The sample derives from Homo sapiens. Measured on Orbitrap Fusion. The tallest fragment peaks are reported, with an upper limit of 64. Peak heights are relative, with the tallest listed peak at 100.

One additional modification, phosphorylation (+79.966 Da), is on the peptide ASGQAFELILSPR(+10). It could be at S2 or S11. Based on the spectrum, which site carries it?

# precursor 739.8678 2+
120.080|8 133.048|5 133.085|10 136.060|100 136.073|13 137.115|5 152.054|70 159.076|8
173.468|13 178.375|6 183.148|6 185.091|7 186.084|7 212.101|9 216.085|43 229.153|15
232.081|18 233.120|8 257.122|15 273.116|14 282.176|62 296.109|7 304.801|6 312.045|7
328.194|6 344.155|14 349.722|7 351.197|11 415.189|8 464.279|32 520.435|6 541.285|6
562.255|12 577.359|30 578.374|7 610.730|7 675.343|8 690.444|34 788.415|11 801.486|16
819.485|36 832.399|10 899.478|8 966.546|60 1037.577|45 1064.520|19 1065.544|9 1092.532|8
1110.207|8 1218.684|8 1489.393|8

The assignment to S11 agrees with b4 at 344.155, b6 at 562.255 and y8 at 1064.520, while the assignment to S2 does not. The modified residue is S11: ASGQAFELILS(ph)PR(+10).

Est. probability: 99%
Ions assigned:
120.080 Imm-F
159.076 b2
186.084 internal GQ
257.122 internal GQA
273.116 internal SGQ
282.176 y2
344.155 b4
351.197 y3-H3PO4
415.189 b5
464.279 y4-H3PO4
562.255 b6
577.359 y5-H3PO4
675.343 y5
690.444 y6-H3PO4
788.415 y6
819.485 y7-H3PO4
899.478 b9-H2O
966.546 y8-H3PO4
1037.577 y9-H3PO4
1064.520 y8